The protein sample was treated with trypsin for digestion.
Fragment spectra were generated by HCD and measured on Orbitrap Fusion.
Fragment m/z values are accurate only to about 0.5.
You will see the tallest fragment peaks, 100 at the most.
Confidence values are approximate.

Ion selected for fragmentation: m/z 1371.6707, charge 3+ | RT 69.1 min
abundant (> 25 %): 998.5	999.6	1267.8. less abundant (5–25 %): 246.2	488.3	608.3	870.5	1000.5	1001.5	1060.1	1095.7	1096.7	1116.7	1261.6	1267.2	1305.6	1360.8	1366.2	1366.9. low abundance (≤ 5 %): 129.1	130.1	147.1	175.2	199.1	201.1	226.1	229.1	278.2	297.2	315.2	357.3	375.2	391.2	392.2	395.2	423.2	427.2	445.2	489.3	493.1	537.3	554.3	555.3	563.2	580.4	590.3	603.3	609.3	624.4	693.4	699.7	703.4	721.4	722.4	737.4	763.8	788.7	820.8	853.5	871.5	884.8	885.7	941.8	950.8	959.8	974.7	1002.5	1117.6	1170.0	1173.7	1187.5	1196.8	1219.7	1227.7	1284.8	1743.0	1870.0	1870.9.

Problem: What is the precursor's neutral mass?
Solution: Multiplying (m/z − 1.00728) by 3 gives a neutral mass of 4111.990 Da.

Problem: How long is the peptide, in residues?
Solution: It contains 37 residues.

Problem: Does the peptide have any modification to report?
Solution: No modifications to list.

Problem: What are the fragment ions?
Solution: y9 at 998.5 | y9 13C at 999.6 | y34^3 at 1267.2 | y10 at 1095.7 | b6 at 608.3 | y8 at 870.5 | y2 at 246.2 | y10 13C at 1096.7 | y4 at 488.3 | b19^2 at 1060.1 | b20^2 at 1116.7 | y23^2 at 1284.8 | y1 at 147.1 | y8-NH3 at 853.5 | y5 at 603.3 | y8 13C at 871.5 | b2 at 201.1 | y11 at 1196.8 | b6-H2O at 590.3 | b3-H2O at 297.2 | y2-NH3 at 229.1 | a6 at 580.4 | y1-H2O at 129.1 | y4 13C at 489.3 | b6 13C at 609.3 | y3 at 375.2 | b3 at 315.2

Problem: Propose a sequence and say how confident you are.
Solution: LSNPPVENSSYKNDDDEDVIILEENSTPKPAVDLEVK (prob. 99%)

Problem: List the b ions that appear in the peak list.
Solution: b2, b3, b6, b19 and b20.

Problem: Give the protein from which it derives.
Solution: MORC family CW-type zinc finger protein 3 (Morc3, F7BJB9), residues 562 to 598.

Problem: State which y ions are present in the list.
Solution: y1, y2, y3, y4, y5, y8, y9, y10, y11, y23 and y34.